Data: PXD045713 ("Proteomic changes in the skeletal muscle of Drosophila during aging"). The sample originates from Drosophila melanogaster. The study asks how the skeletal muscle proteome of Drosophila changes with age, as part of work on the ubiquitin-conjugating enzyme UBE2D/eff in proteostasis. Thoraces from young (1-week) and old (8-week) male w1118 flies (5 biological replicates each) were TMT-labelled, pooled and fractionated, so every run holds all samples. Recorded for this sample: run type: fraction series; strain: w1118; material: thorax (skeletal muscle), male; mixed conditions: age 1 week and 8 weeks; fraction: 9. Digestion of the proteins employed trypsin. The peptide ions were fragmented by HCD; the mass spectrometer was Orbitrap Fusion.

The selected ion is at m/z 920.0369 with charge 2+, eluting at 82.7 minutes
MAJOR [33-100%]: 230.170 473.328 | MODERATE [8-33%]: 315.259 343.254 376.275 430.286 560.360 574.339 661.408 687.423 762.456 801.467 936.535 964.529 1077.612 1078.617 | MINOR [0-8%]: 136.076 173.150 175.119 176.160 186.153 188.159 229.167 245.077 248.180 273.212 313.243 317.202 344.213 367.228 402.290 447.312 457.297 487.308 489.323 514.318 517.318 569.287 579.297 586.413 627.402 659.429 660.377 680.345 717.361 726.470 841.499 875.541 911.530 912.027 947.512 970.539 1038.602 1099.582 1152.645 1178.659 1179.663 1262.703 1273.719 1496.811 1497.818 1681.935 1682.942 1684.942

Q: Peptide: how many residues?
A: The peptide is 13 residues long.

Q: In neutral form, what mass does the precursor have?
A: M = (m/z − 1.00728) × 2 = 1838.059 Da.

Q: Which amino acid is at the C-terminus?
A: K, lysine.

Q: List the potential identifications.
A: (tmt)-ISSGLNYLTTSPK(tmt) - almost certain

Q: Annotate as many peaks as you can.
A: {"immonium Y": 136.08, "whole tag": 230.17, "a1": 315.26, "b1": 343.25, "y1": 376.28, "a2": 402.29, "b2": 430.29, "y2": 473.33, "a3": 489.32, "b3": 517.32, "y3": 560.36, "b4": 574.34, "a5": 659.43, "y4": 661.41, "b5": 687.42, "y5": 762.46, "b6": 801.47, "y6": 875.54, "a7": 936.54, "b7": 964.53, "y7": 1038.60, "b8": 1077.61, "b8+i": 1078.62, "y8": 1152.65, "b9": 1178.66, "b9+i": 1179.66, "y12": 1496.81, "y12+i": 1497.82}

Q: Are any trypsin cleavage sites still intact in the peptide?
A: The peptide contains none.

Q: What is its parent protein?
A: Acidic leucine-rich nuclear phosphoprotein 32 family member A (Anp32a, Q9V895), residues 72 to 84; the same sequence is also encoded elsewhere (other genes: 1).